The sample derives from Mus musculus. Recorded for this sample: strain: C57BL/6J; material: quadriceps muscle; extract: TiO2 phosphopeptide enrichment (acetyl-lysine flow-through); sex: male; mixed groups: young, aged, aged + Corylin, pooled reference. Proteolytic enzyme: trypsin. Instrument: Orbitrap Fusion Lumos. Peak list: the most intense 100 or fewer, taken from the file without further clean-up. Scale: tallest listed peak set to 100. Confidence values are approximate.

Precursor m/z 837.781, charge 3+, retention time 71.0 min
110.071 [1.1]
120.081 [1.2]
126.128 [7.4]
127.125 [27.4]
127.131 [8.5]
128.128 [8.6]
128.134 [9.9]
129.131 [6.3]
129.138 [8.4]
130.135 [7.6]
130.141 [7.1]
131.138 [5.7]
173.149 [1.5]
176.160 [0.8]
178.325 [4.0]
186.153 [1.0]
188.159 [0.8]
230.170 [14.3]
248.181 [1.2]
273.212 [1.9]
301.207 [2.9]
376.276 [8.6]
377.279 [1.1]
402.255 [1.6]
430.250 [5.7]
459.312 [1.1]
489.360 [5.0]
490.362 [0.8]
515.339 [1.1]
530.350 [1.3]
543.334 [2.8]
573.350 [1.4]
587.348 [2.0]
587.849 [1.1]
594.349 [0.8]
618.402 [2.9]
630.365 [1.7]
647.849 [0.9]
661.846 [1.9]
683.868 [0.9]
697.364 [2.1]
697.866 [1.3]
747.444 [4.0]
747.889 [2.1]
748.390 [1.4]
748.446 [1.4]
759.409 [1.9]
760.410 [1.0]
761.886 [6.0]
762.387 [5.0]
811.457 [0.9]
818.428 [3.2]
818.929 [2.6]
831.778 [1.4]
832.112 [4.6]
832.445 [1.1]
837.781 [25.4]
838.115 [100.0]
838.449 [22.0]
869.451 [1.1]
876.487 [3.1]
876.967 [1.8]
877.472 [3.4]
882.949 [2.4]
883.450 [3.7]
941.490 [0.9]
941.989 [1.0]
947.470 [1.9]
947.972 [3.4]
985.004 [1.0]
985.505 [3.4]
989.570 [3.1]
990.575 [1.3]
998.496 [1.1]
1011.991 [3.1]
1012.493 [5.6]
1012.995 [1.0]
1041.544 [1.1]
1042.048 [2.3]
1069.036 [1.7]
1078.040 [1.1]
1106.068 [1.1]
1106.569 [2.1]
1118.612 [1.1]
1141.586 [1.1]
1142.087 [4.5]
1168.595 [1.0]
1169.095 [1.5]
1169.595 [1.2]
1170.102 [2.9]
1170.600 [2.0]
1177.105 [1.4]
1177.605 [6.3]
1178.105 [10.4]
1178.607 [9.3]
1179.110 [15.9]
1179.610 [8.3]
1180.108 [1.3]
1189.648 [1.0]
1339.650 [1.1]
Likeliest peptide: (tmt)-AELSEGK(tmt)C(mmts)AELEEELK(tmt) (0.99)
PTMs: a TMT 6/10/11-plex tag on the N-terminus, a TMT 6/10/11-plex tag on K7, methylthio (MMTS) blocking on C8 and a TMT 6/10/11-plex tag on K16
Calculated monoisotopic mass: 2510.3217 Da
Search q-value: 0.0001
Protein: Tropomyosin alpha-1 chain (Tpm1, P58771)
Position in protein: 183-198
Organism: Mus musculus
Measured neutral mass: 2510.321 Da
Stretches of unproven order: G6-K7
Peak annotations:
376.276 → y1
489.360 → y2
618.402 → y3
747.444 → y4
876.487 → y5
989.570 → y6
1118.612 → y7
1189.648 → y8
876.967 → y11(2+)
941.490 → y12(2+)
985.004 → y13(2+)
1041.544 → y14(2+)
1106.068 → y15(2+)
301.207 → b1
430.250 → b2
543.334 → b3
630.365 → b4
759.409 → b5
587.348 → b7(2+)
661.846 → b8(2+)
697.364 → b9(2+)
761.886 → b10(2+)
818.428 → b11(2+)
882.949 → b12(2+)
947.470 → b13(2+)
1011.991 → b14(2+)
273.212 → a1
402.255 → a2
515.339 → a3
831.778 → parent-18(3+)
832.112 → parent-17(3+)
837.781 → parent(3+)
230.170 → whole tag
126.128 → reporter
127.125 → reporter
127.131 → reporter
128.128 → reporter
128.134 → reporter
129.131 → reporter
129.138 → reporter
130.135 → reporter
130.141 → reporter
131.138 → reporter
377.279 → y1 M+1
490.362 → y2 M+1
587.849 → b7(2+) M+1
697.866 → b9(2+) M+1
748.446 → y4 M+1
760.410 → b5 M+1
762.387 → b10(2+) M+1
818.929 → b11(2+) M+1
832.445 → parent-17(3+) M+1
877.472 → y11(2+) M+1
883.450 → b12(2+) M+1
941.989 → y12(2+) M+1
947.972 → b13(2+) M+1
990.575 → y6 M+1
1012.493 → b14(2+) M+1
1012.995 → b14(2+) M+2
1042.048 → y14(2+) M+1
1106.569 → y15(2+) M+1